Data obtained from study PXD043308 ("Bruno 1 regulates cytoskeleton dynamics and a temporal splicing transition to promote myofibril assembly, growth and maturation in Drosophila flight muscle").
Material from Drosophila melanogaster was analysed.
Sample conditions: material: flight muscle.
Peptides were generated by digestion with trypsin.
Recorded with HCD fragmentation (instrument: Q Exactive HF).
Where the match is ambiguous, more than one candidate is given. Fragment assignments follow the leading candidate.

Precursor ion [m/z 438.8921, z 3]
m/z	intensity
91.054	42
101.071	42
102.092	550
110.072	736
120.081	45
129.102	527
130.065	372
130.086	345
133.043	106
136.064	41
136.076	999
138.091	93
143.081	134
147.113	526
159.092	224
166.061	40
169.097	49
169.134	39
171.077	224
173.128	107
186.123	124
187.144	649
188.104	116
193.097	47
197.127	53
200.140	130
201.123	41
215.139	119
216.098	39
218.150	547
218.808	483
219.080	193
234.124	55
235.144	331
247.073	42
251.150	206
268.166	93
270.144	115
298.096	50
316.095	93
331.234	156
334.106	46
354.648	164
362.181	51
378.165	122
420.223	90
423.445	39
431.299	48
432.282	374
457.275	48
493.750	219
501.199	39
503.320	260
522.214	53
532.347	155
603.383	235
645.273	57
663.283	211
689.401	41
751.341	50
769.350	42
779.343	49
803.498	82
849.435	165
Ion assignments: y1 +K 147.11 | y2 +A 218.15 | y3 +I 331.23 | y4 +T 432.28 | y5 +A 503.32 | y6 +W 689.40 | y7 +C[Carbamidomethyl] 849.44 | y8(2+) +H 493.75 | b2 +NT 216.10 | y1-H2O 129.10 | y1-NH3 130.09 | y2-H2O 200.14 | y2-NH3 201.12 | a2 188.10 | imm. H 110.07 | imm. C(cam) 133.04 | imm. W 159.09
Possible sequences:
* NTLHC[Carbamidomethyl]WATIAK	very high, 99%
Calculated monoisotopic mass: 1313.6550 Da
Cleavages seen: 9 of 10
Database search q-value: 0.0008
From protein: ADP,ATP carrier protein (sesB, Q26365)
Position in protein: 267-277
Observed mass: 1313.654 Da